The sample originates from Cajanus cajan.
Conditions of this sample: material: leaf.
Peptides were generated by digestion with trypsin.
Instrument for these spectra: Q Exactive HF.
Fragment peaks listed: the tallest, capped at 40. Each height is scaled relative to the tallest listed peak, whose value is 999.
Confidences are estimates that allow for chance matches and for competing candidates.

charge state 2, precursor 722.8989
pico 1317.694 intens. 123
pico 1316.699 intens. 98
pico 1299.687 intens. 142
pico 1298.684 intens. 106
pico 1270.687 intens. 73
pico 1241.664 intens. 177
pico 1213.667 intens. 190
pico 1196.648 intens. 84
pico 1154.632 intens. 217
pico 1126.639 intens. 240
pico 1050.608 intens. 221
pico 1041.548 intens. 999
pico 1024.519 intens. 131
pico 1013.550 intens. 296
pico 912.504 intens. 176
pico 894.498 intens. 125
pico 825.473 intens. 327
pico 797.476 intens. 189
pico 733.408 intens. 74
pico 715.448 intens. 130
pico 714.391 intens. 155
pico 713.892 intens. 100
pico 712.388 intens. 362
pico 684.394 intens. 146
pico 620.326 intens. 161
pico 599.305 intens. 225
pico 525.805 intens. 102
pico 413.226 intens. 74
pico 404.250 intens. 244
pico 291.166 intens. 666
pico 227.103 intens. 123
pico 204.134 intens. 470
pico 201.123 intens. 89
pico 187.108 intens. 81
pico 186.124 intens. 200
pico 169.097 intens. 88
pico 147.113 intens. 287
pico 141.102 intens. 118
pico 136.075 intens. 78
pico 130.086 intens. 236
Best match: RQQWLLSELSGK
Confidence: 99%
Modified residues: none
Calculated monoisotopic mass: 1443.7834 Da
Backbone bonds with an ion: 9 of 11
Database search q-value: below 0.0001
Organism: Cajanus cajan
Precursor neutral mass: 1443.783 Da
Fragment annotation: 130.086 = y1-NH3, 147.113 = y1, 186.124 = y2-H2O, 187.108 = y2-NH3, 201.123 = internal LS, 204.134 = y2, 291.166 = y3, 404.250 = y4, 413.226 = b3, 599.305 = b4, 620.326 = y6, 684.394 = a5, 712.388 = b5, 713.892 = precursor-H2O++, 714.391 = precursor-NH3++, 733.408 = y7, 797.476 = a6, 825.473 = b6, 894.498 = b7-H2O, 912.504 = b7, 1013.550 = a8, 1024.519 = b8-NH3, 1041.548 = b8, 1126.639 = a9, 1154.632 = b9, 1213.667 = a10, 1241.664 = b10, 1270.687 = y11-H2O, 1298.684 = b11, 1299.687 = b11 M+1